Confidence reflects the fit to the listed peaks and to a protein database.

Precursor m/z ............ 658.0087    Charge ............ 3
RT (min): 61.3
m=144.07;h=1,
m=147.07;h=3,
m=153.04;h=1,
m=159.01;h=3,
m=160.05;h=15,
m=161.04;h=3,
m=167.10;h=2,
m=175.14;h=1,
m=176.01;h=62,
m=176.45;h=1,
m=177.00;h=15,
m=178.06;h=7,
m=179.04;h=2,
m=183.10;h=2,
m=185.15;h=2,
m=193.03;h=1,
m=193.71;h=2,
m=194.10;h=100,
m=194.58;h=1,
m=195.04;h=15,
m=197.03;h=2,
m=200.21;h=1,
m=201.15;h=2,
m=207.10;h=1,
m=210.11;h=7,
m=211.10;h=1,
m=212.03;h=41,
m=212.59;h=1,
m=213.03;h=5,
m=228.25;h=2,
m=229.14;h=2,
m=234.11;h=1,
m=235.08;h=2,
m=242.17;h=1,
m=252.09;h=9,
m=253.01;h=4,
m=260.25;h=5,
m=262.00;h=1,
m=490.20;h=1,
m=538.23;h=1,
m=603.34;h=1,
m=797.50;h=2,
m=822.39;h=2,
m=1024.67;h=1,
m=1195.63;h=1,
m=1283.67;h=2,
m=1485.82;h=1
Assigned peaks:
y1: 147.07
b2-H2O: 210.11
y2: 260.25
y6: 797.50
y10: 1195.63
Interpretation: KVLDSFSNGVQH[+57.0215]LDDLK
Conf.: uncertain
Measured neutral mass: 1971.004 Da

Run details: The peptides result from digestion with trypsin. Fragmented using HCD. The fragment scans are low resolution (about ±0.5 m/z).